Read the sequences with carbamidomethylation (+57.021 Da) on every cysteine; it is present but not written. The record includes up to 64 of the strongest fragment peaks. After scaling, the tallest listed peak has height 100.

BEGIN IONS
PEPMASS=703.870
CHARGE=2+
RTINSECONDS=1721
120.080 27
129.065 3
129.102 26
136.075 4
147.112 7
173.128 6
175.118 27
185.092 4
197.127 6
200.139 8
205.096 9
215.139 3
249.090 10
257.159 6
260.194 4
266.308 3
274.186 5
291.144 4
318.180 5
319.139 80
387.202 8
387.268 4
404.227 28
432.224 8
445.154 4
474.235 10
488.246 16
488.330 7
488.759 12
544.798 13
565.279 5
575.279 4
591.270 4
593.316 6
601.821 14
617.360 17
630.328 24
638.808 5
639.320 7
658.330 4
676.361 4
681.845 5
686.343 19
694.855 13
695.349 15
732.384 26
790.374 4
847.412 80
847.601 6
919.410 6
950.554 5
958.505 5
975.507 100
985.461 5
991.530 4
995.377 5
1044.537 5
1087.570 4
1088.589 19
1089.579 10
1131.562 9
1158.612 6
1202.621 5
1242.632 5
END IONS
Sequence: FGNIKDDETIVR
Chance of being right: 99%
Lower-ranked matches: none close
Molecular formula: C61H99N17O21
Calculated monoisotopic mass: 1405.7201 Da
Bond coverage: 11 of 11
Protein: SEC7 domain-containing protein (agef-1, G5EFH7)
Neutral mass: 1405.725 Da
Order taken from the database: none
Annotated peaks: {"imm F": 120.080, "y1": 175.118, "int(TI-H2O)": 197.127, "b2": 205.096, "int(TI)": 215.139, "y2-NH3": 257.159, "y2": 274.186, "a3": 291.144, "b3": 319.139, "y3": 387.268, "a4": 404.227, "b4": 432.224, "y9++": 544.798, "y10++": 601.821, "y5": 617.360, "y11++": 630.328, "precursor-H2O++": 694.855, "precursor-NH3++": 695.349, "y6": 732.384, "b7": 790.374, "y7": 847.412, "b8": 919.410, "y8": 975.507, "y9": 1088.589, "y10": 1202.621, "y11-NH3": 1242.632}

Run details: Source species: Caenorhabditis elegans. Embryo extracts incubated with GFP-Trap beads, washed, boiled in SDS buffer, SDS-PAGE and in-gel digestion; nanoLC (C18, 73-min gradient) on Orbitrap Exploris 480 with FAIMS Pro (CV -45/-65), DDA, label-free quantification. Conditions of this sample: material: embryos; treatment: heat stress (26 °C); extract: GFP-Trap immunoprecipitation. The peptides result from digestion with trypsin. Acquired on Orbitrap Exploris 480 with HCD.